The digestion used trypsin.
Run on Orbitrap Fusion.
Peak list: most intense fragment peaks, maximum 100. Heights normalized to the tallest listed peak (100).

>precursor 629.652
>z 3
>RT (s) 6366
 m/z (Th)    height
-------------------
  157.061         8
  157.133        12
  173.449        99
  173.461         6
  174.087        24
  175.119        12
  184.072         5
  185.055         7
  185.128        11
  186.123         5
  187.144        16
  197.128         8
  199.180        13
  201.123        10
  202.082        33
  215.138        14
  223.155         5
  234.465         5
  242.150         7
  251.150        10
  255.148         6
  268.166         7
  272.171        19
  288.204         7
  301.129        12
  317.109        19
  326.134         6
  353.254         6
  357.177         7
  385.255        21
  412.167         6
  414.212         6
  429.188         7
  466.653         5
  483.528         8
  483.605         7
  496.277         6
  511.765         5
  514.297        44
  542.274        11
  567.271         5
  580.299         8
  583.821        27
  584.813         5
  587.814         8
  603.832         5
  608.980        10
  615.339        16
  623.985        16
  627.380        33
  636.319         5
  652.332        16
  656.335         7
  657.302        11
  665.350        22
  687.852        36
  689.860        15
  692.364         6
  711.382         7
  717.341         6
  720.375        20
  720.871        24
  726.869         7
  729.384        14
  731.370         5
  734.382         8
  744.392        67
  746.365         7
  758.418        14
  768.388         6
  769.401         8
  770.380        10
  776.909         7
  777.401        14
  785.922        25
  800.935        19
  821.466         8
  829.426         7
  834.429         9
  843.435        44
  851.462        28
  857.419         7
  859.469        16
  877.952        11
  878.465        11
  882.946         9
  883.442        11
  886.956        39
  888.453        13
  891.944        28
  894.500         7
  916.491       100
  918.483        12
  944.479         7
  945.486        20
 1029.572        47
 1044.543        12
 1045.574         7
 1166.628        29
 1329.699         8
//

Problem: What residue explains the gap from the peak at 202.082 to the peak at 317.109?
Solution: For a gap of 115.027, the match is aspartate (D), with residue mass 115.027.

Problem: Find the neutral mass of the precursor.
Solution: 1885.934 Da, calculated as (m/z − 1.00728) × 3.

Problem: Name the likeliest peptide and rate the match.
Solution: NSDIQYHIGTMIEIPR, 99%

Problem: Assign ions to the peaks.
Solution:
- y1, 175.12
- y2, 272.17
- y3, 385.26
- y4, 514.30
- y5, 627.38
- y6, 758.42
- y7, 859.47
- y8, 916.49
- y9, 1029.57
- y10, 1166.63
- y10^2, 583.82
- y11, 1329.70
- y11^2, 665.35
- y12^2, 729.38
- y13^2, 785.92
- y14^2, 843.44
- y15^2, 886.96
- b2, 202.08
- b3, 317.11
- y2-NH3, 255.15
- y12-H2O^2, 720.38
- y12-NH3^2, 720.87
- y14-H2O^2, 834.43
- y15-H2O^2, 877.95
- b2-H2O, 184.07
- b2-NH3, 185.06
- a2, 174.09
- internal HI-CO, 223.16
- internal IQ, 242.15
- internal HI, 251.15
- internal YH, 301.13
- internal DIQ, 357.18
- internal YHI, 414.21
- internal QYH, 429.19
- internal IQYH, 542.27

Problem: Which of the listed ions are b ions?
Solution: b2 and b3.

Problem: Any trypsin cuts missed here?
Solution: No.